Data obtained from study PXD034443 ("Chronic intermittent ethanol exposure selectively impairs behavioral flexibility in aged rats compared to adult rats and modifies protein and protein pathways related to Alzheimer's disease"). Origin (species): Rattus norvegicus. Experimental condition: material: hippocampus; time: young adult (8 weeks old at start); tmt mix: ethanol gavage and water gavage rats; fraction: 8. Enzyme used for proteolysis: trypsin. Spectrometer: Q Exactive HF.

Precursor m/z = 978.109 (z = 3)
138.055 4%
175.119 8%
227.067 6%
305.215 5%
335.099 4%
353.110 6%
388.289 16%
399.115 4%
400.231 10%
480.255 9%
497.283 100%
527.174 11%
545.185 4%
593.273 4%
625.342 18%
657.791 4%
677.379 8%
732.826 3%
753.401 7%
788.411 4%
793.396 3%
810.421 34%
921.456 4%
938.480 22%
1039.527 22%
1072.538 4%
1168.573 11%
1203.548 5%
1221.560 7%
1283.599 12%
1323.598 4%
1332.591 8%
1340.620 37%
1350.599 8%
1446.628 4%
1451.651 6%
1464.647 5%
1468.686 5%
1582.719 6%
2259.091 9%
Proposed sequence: EDGNEEDK(+304.21)ENQGDETQGQQPPQR
Probability correct: 0.99
Modified residues: a TMTpro tag on K8
Elemental formula: C110[13C]7H183N35[15N]2O51
Explained intensity: 91%
Bonds covered: 17 of 22
Marked peaks: 175.119 y1 | 227.067 b2-H2O | 305.215 intact tag | 399.115 b4-NH3 | 400.231 y3 | 480.255 y4-NH3 | 497.283 y4 | 527.174 b5-H2O | 545.185 b5 | 625.342 y5 | 677.379 internal EDK(+304.21) | 732.826 b10²⁺ | 753.401 y6 | 793.396 y7-NH3 | 810.421 y7 | 921.456 y8-NH3 | 938.480 y8 | 1039.527 y9 | 1072.538 y16²⁺ | 1168.573 y10 | 1203.548 b8-H2O | 1221.560 b8 | 1283.599 y11 | 1323.598 y12-NH3 | 1332.591 b9-H2O | 1340.620 y12 | 1350.599 b9 | 1446.628 b10-H2O | 1451.651 y13-NH3 | 1464.647 b10 | 1468.686 y13 | 1582.719 y14 | 2259.091 y17